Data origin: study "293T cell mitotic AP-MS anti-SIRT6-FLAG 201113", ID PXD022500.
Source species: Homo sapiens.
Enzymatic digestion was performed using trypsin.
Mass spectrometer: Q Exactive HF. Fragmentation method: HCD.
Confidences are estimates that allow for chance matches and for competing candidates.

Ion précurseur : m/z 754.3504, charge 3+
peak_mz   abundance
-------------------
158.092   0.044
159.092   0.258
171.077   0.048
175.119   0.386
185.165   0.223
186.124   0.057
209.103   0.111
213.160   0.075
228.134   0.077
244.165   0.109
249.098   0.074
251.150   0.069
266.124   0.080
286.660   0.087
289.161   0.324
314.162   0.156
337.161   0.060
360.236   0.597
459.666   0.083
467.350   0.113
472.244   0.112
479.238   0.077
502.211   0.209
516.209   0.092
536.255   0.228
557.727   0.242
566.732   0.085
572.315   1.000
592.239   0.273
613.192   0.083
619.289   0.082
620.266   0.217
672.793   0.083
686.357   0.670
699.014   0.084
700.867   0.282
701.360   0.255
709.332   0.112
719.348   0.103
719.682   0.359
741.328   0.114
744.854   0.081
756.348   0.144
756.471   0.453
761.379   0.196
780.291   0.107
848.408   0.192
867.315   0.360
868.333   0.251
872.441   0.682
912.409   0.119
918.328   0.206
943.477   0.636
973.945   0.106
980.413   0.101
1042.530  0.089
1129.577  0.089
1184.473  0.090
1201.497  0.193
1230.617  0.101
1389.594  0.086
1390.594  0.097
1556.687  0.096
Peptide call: M[Oxidation]SQSHEDSLTSVAWNPDGKR
Probability correct: 0.99
PTMs: oxidation on M1
Calculated mass: 2260.0179 Da
Precursor mass error: +5.1 ppm
Matched intensity: 46%
Backbone bonds with an ion: 9 of 19
Source protein: WD repeat-containing protein 26 (WDR26, Q9H7D7)
Position in protein: 441-460
Taxon: Homo sapiens
Neutral mass: 2260.029 Da
Order not shown by the fragments: M1-S8, S11-V12, P16-D17, G18-K19
Assigned peaks: 158.092 y1-NH3, 159.092 imm. W, 171.077 b2-CH4SO, 175.119 y1, 186.124 int. GK, 286.660 y5++, 360.236 y3, 459.666 b8++, 472.244 y8++, 516.209 b9++, 557.727 b10-H2O++, 566.732 b10++, 572.315 y5, 686.357 y6, 872.441 y7, 918.328 b8, 943.477 y8, 1129.577 y10, 1230.617 y11, 1389.594 b13, 1390.594 b13 isotope